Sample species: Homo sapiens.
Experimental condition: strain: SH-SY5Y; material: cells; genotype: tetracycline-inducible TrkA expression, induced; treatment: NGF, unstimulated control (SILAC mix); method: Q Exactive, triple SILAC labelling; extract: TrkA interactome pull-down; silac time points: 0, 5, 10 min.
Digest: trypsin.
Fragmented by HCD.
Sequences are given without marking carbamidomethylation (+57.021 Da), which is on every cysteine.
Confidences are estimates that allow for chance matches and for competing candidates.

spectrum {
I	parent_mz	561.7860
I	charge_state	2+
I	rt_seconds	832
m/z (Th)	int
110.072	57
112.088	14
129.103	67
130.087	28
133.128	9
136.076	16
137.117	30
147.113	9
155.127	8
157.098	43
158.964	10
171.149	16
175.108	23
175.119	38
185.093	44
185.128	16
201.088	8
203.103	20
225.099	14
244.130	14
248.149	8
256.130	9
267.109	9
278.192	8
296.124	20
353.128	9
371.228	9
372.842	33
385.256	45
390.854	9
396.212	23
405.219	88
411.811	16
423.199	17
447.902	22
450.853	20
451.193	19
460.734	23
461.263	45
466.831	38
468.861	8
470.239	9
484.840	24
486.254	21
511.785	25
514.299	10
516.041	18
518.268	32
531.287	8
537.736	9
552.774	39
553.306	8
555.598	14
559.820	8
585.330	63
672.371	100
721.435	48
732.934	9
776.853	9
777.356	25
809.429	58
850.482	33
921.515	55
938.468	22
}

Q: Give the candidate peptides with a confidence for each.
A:
1. SPEHSAEPIR, probability 99%

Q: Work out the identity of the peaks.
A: 110.072 [imm H]; 112.088 [imm R-17]; 157.098 [a2]; 175.119 [y1]; 185.093 [b2]; 201.088 [AE internal]; 225.099 [HS internal]; 267.109 [EH internal]; 296.124 [b3-18]; 385.256 [y3]; 396.212 [y7-18^2]; 405.219 [y7^2]; 423.199 [a4]; 451.193 [b4]; 460.734 [y8-18^2]; 514.299 [y4]; 518.268 [y9^2]; 552.774 [parent-18^2]; 585.330 [y5]; 672.371 [y6]; 809.429 [y7]; 938.468 [y8]

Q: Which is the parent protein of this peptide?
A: Kinase D-interacting substrate of 220 kDa (KIDINS220, Q9ULH0), residues 1555 to 1564.

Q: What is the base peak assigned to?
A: The peak at m/z 672.371 is the ion y6, which here means the last 6 residues (SAEPIR), charge 1+.

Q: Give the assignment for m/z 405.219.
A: At m/z 405.219 the ion is y7^2, which denotes the last 7 residues (HSAEPIR), charge 2+.

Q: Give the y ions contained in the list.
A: y1, y3, y4, y5, y6, y7, y8 and y9.